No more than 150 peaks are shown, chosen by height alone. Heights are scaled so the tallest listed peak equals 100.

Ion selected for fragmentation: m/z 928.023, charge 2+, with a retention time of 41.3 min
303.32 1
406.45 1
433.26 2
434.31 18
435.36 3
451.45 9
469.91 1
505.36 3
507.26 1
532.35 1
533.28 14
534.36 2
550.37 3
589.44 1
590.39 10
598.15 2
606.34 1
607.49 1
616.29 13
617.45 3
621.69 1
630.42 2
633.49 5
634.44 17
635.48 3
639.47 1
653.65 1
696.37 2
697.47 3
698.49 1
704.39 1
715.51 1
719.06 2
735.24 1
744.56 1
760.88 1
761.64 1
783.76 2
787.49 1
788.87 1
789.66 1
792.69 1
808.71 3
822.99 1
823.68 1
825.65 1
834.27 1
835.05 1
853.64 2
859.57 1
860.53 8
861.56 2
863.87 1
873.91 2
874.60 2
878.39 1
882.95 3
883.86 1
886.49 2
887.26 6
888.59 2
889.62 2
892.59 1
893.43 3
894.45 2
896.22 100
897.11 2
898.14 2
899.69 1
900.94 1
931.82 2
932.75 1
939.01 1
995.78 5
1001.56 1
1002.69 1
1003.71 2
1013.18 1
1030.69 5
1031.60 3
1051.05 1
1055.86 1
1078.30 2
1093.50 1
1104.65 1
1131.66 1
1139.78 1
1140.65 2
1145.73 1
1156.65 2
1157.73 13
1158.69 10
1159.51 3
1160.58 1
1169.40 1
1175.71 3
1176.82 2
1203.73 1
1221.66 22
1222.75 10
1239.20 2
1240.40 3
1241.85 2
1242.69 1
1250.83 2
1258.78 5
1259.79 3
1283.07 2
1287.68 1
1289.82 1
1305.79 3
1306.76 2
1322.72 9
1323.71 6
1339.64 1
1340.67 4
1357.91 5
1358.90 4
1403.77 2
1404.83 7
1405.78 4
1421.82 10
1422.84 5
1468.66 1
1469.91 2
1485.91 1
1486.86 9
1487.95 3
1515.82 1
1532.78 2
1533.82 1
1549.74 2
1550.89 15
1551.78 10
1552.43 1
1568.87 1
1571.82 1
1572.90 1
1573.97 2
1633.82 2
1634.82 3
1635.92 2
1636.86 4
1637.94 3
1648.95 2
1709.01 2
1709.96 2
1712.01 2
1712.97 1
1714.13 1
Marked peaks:
* 451.45 = y1
* 550.37 = y2
* 697.47 = y3
* 995.78 = y6
* 1221.66 = y8
* 1322.72 = y9
* 1421.82 = y10
* 434.31 = b1
* 533.28 = b2
* 634.44 = b3
* 860.53 = b5
* 1030.69 = b7
* 1158.69 = b8
* 1403.77 = y10-H2O
* 616.29 = b3-H2O
* 505.36 = a2
* 435.36 = b1 13C
* 534.36 = b2 13C
* 635.48 = b3 13C
* 698.49 = y3 13C
* 861.56 = b5 13C
* 1031.60 = b7 13C
* 1159.51 = b8 13C
* 1222.75 = y8 13C
* 1323.71 = y9 13C
* 1422.84 = y10 13C
Peptide: (itraq8)-EVTPEGLQM(ox)VK(itraq8)
ID confidence: 99%
Modifications: an iTRAQ 8-plex tag on the N-terminus, oxidation on M9 and an iTRAQ 8-plex tag on K11
Formula: C67[13C]14H139N19[15N]2O25S
Calculated mass: 1854.0382 Da
Matched intensity: 33%
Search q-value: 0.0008
Neutral mass: 1854.031 Da
Stretches of unproven order: P4-E5, G6-L7

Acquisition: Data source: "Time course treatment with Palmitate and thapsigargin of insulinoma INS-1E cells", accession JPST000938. The sample was taken from Rattus rattus. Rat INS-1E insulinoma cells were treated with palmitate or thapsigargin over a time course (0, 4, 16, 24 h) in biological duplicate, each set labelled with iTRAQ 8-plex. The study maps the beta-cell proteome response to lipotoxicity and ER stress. The sample: material: INS-1E insulinoma cells; strain: INS-1E. Digestion enzyme: trypsin. MS2 spectra: CID, acquired on LTQ Orbitrap Velos. Fragment m/z values are accurate only to about 0.5.